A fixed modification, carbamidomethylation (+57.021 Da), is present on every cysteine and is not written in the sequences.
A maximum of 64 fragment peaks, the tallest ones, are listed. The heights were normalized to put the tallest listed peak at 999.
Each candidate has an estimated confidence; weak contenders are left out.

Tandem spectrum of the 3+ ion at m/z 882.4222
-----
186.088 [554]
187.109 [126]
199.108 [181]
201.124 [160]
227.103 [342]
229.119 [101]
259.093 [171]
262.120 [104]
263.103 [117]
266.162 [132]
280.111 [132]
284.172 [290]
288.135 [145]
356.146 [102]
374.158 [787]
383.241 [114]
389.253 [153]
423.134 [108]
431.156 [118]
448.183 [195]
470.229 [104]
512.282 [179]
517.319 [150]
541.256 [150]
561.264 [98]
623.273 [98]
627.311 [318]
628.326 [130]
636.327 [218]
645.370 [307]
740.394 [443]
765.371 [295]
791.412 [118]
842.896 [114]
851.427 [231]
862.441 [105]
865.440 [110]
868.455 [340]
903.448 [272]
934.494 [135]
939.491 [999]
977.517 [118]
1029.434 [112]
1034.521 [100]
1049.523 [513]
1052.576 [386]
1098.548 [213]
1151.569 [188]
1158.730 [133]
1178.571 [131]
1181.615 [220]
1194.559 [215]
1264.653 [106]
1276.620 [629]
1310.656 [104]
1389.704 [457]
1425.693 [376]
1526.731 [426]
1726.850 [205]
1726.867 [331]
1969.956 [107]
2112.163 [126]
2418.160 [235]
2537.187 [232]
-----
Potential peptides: {"ANFDLDGWSLTDEEIAQIDEVHK": "99%"}
PTMs: none; Bonds covered: 17 of 22; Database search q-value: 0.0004; Species: Sordaria macrospora; Precursor neutral mass: 2644.245 Da
Marked peaks: y8 at 939.491 | b2 at 186.088 | y6 at 740.394 | y13 at 1526.731 | y9 at 1052.576 | y12 at 1425.693 | y7 at 868.455 | y5 at 627.311 | y2 at 284.172 | y7-NH3 at 851.427 | y10 at 1181.615 | y15 at 1726.850 | b4 at 448.183 | y4 at 512.282 | y2-H2O at 266.162 | b4-NH3 at 431.156 | y3 at 383.241 | y17 at 1969.956 | y11 at 1310.656 | b5 at 561.264

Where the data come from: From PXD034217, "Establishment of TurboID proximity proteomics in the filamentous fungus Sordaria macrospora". This one is from Sordaria macrospora. The sample: material: mycelium; medium: Sordaria Westergaard's medium with 50 nM biotin and 40 mg/L arginine; time: 4 days growth; treatment: biotin boost 10 µM, 30 min; extract: biotin affinity purification (Strep-Tactin). Proteins were digested with trypsin. Acquisition was done on Q Exactive HF. Charge deconvolution was applied to those fragments whose charge was readable.